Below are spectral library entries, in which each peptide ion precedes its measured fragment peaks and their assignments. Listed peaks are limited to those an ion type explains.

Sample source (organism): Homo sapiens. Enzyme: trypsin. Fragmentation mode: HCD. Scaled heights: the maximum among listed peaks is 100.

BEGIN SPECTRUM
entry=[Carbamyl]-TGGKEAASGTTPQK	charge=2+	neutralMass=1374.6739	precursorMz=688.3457
m/z	Relative	annotation
129.102	54	y1-H2O
130.086	11	y1-NH3
147.113	25	y1
216.097	12	internal ASG
257.162	5	y2-H2O
258.145	5	y2-NH3
354.214	9	y3-H2O
370.171	17	b4-NH3
372.224	100	y3
387.197	22	b4
499.215	16	b5-NH3
570.247	13	b6-NH3
587.278	5	b6
587.804	5	y12++
631.338	26	y6
718.370	48	y7
789.409	59	y8
860.445	82	y9
989.491	63	y10
END SPECTRUM
Confidence: 95%

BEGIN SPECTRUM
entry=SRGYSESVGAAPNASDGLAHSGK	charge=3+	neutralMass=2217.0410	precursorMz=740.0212
m/z	Relative	annotation
212.103	13	internal PN
291.165	14	y3
428.225	10	y4
499.262	11	y5
577.284	54	y12++
669.370	38	y7
676.835	15	y15++
749.322	10	b7-H2O
767.328	13	b7
784.383	9	y8
871.435	31	y9
923.424	39	b9
942.465	18	y10
966.466	16	a10
994.462	83	b10
1065.494	85	b11
1136.516	13	y12-NH3
1153.565	100	y12
END SPECTRUM
Confidence: 99%

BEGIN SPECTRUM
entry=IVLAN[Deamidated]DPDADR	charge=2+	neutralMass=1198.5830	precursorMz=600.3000
m/z	Relative	annotation
157.133	21	internal LA-CO
159.076	8	internal AN[Deamidated]-CO
175.119	44	y1
185.092	6	internal DP-CO
185.129	15	internal LA
185.165	96	a2
187.071	6	internal AN[Deamidated]
213.087	10	internal DP
213.160	81	b2
287.136	4	y5++
302.098	5	internal AN[Deamidated]D
326.243	12	b3
361.184	20	y3
415.181	6	internal LAN[Deamidated]D
573.264	100	y5
688.289	24	y6
803.313	41	y7
874.354	43	y8
987.438	53	y9
END SPECTRUM
Confidence: 99%

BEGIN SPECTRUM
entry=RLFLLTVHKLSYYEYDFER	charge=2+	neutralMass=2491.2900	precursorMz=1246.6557
m/z	Relative	annotation
110.072	8	imm. H
112.088	8	imm. R-NH3
120.081	10	imm. F
136.076	4	imm. Y
157.109	3	y1-H2O
158.093	4	y1-NH3
175.120	37	y1
249.124	2	internal FE-CO
253.167	12	b2-NH3
261.161	3	internal LF
266.162	3	internal HK
277.122	2	internal FE
400.238	8	b3-NH3
417.261	2	b3
434.208	3	y3-NH3
451.231	100	y3
513.325	3	b4-NH3
530.344	2	b4
566.257	8	y4
626.403	3	b5-NH3
643.434	4	b5
729.324	26	y5
744.474	7	b6
843.550	11	b7
964.034	3	b15++
980.609	11	b8
1108.713	3	b9
1160.101	3	y18-NH3++
1238.150	46	prec-NH3++
1271.530	8	y9
1384.607	9	y10
1649.770	9	y12
1763.968	7	b14
2042.079	10	b16
2319.155	4	y18-NH3
END SPECTRUM
Confidence: 99%

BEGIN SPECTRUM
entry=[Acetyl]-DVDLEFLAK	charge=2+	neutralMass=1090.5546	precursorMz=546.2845
m/z	Relative	annotation
102.055	2	imm. E
120.081	14	imm. F
129.102	18	y1-H2O
130.050	17	a1
130.087	8	y1-NH3
147.113	13	y1
157.134	2	internal LA-CO
185.128	1	internal LA
200.140	4	y2-H2O
201.123	14	y2-NH3
218.150	19	y2
229.118	100	a2
233.165	4	internal FL-CO
239.103	6	b2-H2O
243.133	7	internal LE
249.122	2	internal EF-CO
257.113	7	b2
261.159	6	internal FL
277.118	6	internal EF
331.233	10	y3
358.161	31	internal DLE
372.140	8	b3
372.192	4	internal LEF-H2O
390.203	8	internal LEF
478.303	12	y4
505.228	12	internal DLEF
590.322	1	y5-NH3
607.345	7	y5
720.433	7	y6
835.458	16	y7
END SPECTRUM
Confidence: 99%